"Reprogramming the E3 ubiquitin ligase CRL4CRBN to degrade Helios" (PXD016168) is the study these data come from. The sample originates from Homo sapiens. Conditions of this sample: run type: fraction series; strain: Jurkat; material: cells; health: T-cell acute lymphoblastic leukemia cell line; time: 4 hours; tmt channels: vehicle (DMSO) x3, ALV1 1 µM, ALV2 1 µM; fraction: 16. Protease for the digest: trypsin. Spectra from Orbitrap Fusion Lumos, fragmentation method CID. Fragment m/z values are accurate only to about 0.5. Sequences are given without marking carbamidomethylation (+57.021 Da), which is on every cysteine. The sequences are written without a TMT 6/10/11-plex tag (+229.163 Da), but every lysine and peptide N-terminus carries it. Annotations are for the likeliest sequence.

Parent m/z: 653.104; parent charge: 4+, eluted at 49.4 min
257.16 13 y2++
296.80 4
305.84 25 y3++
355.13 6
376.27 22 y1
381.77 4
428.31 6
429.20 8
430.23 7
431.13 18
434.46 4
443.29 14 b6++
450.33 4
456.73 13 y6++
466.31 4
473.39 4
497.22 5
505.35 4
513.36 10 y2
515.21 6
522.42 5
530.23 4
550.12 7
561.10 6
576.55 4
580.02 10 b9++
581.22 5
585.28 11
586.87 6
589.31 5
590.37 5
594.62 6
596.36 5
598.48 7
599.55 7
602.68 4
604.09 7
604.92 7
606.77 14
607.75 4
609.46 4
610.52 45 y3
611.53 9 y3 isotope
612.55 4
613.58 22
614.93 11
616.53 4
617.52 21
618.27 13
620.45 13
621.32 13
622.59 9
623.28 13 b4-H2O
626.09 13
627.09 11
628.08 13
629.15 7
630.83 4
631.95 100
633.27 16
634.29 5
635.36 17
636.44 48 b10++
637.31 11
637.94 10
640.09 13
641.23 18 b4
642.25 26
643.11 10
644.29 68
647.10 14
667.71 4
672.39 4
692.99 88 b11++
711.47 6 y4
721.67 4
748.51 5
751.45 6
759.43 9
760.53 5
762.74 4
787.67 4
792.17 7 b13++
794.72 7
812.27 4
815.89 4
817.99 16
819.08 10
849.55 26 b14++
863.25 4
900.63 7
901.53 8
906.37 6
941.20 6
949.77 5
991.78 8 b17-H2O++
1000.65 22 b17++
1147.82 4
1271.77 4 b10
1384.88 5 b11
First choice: GTRPEDSSVLIPTDNSTPHK (near certain, 99%)
Chemical formula: C106[13C]8H187N29[15N]2O38
Intensity explained: 34%
Cleavages seen: 11 of 19
Neutral mass: 2608.387 Da
Order not shown by the fragments: G1-P4, E5-D6, S7-V9, P12-T13, N15-S16